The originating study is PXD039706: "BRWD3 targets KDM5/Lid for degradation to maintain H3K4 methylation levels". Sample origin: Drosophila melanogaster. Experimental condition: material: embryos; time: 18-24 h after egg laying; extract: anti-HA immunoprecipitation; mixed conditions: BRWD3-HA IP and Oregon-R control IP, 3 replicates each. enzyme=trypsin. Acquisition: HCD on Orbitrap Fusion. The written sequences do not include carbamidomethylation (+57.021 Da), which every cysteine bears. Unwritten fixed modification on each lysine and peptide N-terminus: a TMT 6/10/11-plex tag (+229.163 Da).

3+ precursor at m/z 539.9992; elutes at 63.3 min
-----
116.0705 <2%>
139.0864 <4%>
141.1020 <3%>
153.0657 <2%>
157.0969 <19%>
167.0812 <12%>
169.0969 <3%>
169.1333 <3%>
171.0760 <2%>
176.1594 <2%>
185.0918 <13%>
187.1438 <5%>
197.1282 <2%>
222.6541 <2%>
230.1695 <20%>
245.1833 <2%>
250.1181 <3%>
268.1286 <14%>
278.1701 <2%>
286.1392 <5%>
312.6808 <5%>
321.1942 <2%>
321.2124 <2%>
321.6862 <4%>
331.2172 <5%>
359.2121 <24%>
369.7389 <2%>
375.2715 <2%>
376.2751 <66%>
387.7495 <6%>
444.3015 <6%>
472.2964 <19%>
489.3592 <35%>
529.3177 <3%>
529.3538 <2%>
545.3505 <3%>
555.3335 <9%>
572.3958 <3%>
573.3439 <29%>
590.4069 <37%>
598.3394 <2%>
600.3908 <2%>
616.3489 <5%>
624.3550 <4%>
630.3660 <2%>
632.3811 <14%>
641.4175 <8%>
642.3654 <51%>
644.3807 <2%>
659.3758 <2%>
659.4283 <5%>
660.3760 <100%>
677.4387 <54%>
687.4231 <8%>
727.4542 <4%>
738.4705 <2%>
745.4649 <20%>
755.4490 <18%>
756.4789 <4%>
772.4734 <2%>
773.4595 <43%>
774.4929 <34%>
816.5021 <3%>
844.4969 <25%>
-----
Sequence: EITSLAPSTIK - secure
Modifications: only the fixed ones; Formula: C67[13C]8H130N14[15N]2O22; Error: +0.2 ppm; Share of listed intensity explained: 88%
Interpreted peaks: 141.1020 internal AP-CO | 157.0969 internal PS-CO | 167.0812 internal PS-H2O | 169.0969 internal AP | 185.0918 internal PS | 230.1695 intact tag | 245.1833 y2^2 | 268.1286 internal PST-H2O | 286.1392 internal PST | 331.2172 a1 | 359.2121 b1 | 376.2751 y1 | 387.7495 y5^2 | 444.3015 a2 | 472.2964 b2 | 489.3592 y2 | 545.3505 a3 | 555.3335 b3-H2O | 572.3958 y3-H2O | 573.3439 b3 | 590.4069 y3 | 632.3811 a4 | 642.3654 b4-H2O | 659.4283 y4-H2O | 660.3760 b4 | 677.4387 y4 | 745.4649 a5 | 755.4490 b5-H2O | 756.4789 y5-H2O | 773.4595 b5 | 774.4929 y5 | 816.5021 a6 | 844.4969 b6